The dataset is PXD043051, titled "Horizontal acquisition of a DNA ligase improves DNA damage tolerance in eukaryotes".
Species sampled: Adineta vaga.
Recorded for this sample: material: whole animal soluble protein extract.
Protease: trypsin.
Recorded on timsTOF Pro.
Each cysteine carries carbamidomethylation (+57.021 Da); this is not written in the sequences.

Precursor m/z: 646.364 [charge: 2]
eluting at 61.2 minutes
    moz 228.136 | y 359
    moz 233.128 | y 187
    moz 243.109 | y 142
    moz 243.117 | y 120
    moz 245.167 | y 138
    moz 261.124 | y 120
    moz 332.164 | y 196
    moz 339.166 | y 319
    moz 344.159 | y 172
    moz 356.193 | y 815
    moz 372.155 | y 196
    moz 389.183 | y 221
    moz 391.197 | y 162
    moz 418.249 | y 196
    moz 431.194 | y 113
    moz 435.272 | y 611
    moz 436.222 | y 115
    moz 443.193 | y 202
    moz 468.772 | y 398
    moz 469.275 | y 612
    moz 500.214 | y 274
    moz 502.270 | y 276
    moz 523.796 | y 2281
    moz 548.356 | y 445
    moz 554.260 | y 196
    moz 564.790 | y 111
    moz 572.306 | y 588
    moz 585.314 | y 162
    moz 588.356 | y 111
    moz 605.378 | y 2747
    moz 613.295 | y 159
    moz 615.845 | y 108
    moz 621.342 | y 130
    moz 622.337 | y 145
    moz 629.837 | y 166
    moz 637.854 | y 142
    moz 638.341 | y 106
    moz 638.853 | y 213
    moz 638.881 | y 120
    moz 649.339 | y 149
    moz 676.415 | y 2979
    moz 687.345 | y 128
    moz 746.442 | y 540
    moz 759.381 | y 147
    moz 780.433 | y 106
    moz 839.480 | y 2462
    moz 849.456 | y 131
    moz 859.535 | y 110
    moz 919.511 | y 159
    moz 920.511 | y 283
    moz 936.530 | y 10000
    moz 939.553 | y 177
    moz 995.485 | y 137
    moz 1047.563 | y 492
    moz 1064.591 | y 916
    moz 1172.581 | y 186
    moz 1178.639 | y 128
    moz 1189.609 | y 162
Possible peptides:
1. LNQPYAGIFLR	very high, 99%
Chemical formula: C61H94N16O15
Explained intensity: 74%
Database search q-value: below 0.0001
Precursor neutral mass: 1290.713 Da
Ions assigned:
    moz 228.136 | y 359 | label b2+
    moz 233.128 | y 187 | label internal-PY-CO
    moz 243.109 | y 142 | label internal-NQ
    moz 243.117 | y 120 | label n/a
    moz 245.167 | y 138 | label n/a
    moz 261.124 | y 120 | label internal-PY
    moz 332.164 | y 196 | label n/a
    moz 339.166 | y 319 | label b3-NH3+
    moz 344.159 | y 172 | label n/a
    moz 356.193 | y 815 | label b3+
    moz 372.155 | y 196 | label n/a
    moz 389.183 | y 221 | label internal-QPY
    moz 391.197 | y 162 | label n/a
    moz 418.249 | y 196 | label y3-NH3+
    moz 431.194 | y 113 | label n/a
    moz 435.272 | y 611 | label y3+
    moz 436.222 | y 115 | label b4-NH3+
    moz 443.193 | y 202 | label n/a
    moz 468.772 | y 398 | label y8++
    moz 469.275 | y 612 | label n/a
    moz 500.214 | y 274 | label n/a
    moz 502.270 | y 276 | label internal-PYAGI
    moz 523.796 | y 2281 | label n/a
    moz 548.356 | y 445 | label y4+
    moz 554.260 | y 196 | label n/a
    moz 564.790 | y 111 | label n/a
    moz 572.306 | y 588 | label n/a
    moz 585.314 | y 162 | label n/a
    moz 588.356 | y 111 | label y5-NH3+
    moz 605.378 | y 2747 | label y5+
    moz 613.295 | y 159 | label n/a
    moz 615.845 | y 108 | label n/a
    moz 621.342 | y 130 | label n/a
    moz 622.337 | y 145 | label n/a
    moz 629.837 | y 166 | label n/a
    moz 637.854 | y 142 | label prec-NH3++
    moz 638.341 | y 106 | label n/a
    moz 638.853 | y 213 | label n/a
    moz 638.881 | y 120 | label n/a
    moz 649.339 | y 149 | label internal-PYAGIF
    moz 676.415 | y 2979 | label y6+
    moz 687.345 | y 128 | label b6+
    moz 746.442 | y 540 | label n/a
    moz 759.381 | y 147 | label n/a
    moz 780.433 | y 106 | label n/a
    moz 839.480 | y 2462 | label y7+
    moz 849.456 | y 131 | label n/a
    moz 859.535 | y 110 | label n/a
    moz 919.511 | y 159 | label y8-NH3+
    moz 920.511 | y 283 | label n/a
    moz 936.530 | y 10000 | label y8+
    moz 939.553 | y 177 | label n/a
    moz 995.485 | y 137 | label n/a
    moz 1047.563 | y 492 | label y9-NH3+
    moz 1064.591 | y 916 | label y9+
    moz 1172.581 | y 186 | label n/a
    moz 1178.639 | y 128 | label y10+
    moz 1189.609 | y 162 | label n/a